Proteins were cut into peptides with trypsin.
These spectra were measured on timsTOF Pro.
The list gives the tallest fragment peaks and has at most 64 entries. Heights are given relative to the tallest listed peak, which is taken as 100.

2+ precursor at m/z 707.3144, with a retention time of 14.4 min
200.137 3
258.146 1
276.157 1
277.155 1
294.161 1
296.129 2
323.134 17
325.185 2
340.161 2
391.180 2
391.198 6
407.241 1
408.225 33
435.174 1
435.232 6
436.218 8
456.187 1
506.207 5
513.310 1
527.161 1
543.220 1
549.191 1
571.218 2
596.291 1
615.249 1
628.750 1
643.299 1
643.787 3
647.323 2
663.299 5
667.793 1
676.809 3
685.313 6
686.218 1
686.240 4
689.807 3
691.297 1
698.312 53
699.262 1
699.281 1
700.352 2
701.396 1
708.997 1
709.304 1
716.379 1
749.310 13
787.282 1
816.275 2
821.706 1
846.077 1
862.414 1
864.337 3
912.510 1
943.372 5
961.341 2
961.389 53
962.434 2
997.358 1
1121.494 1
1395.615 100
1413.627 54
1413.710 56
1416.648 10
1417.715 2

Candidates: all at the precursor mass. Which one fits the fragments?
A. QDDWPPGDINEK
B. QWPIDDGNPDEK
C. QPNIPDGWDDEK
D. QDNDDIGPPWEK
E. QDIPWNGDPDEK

C
Ion types: b and y; matched: 2 for A, 3 for B, 8 for C, 2 for D and 3 for E.

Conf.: confident, 99%
Fragment assignments: 1413.627 p, 698.312 p-H2O++, 961.389 y8, 323.134 b3-NH3, 749.310 y6, 436.218 b4-NH3, 435.232 b4-H2O, 943.372 y8-H2O, 506.207 y4, 686.240 int. PDGWDD, 864.337 y7, 647.323 b6-H2O, 391.180 y3, 325.185 int. PNI, 571.218 int. PDGWD, 340.161 b3, 276.157 y2, 258.146 y2-H2O, 643.299 y11++, 456.187 int. PDGW